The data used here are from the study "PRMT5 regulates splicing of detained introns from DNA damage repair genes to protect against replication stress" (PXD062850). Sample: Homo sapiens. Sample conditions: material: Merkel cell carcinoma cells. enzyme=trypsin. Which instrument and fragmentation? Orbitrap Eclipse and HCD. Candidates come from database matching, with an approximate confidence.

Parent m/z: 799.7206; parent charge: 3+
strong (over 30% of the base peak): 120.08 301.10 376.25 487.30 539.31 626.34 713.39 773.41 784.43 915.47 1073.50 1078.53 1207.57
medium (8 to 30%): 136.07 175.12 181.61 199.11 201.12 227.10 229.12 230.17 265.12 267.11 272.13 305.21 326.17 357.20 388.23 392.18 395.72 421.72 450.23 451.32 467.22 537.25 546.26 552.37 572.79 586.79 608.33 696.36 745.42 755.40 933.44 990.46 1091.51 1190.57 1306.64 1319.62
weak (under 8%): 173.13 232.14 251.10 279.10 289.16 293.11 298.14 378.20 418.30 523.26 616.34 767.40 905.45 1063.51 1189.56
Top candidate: [TMTpro]-AYSFC[Carbamidomethyl]GTVEYMAPEVVNR - confident, 99%
Modifications: a TMTpro tag on the N-terminus and carbamidomethylation on C5
Precursor mass error: -2.7 ppm
Share of listed intensity explained: 81%
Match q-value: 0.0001
Measured neutral mass: 2396.140 Da
Assigned peaks: 175.12 [y_1], 289.16 [y_2], 388.23 [y_3], 487.30 [y_4], 616.34 [y_5], 713.39 [y_6], 357.20 [y_6++], 784.43 [y_7], 915.47 [y_8], 1078.53 [y_9], 1207.57 [y_10], 1306.64 [y_11], 376.25 [b_1], 539.31 [b_2], 626.34 [b_3], 773.41 [b_4], 933.44 [b_5], 990.46 [b_6], 1091.51 [b_7], 1190.57 [b_8], 1319.62 [b_9], 272.13 [y_2-NH3], 696.36 [y_6-NH3], 767.40 [y_7-NH3], 1189.56 [y_10-H2O], 608.33 [b_3-H2O], 755.40 [b_4-H2O], 1073.50 [b_7-H2O], 745.42 [a_4], 905.45 [a_5], 1063.51 [a_7], 173.13 [internal TV-CO], 199.11 [internal PE-CO], 201.12 [internal TV], 227.10 [internal PE], 229.12 [internal VE], 251.10 [internal YS], 265.12 [internal EY-CO], 293.11 [internal EY], 298.14 [internal APE], 326.17 [internal PEV], 392.18 [internal VEY], 120.08 [immonium F], 136.07 [immonium Y], 305.21 [tag ion]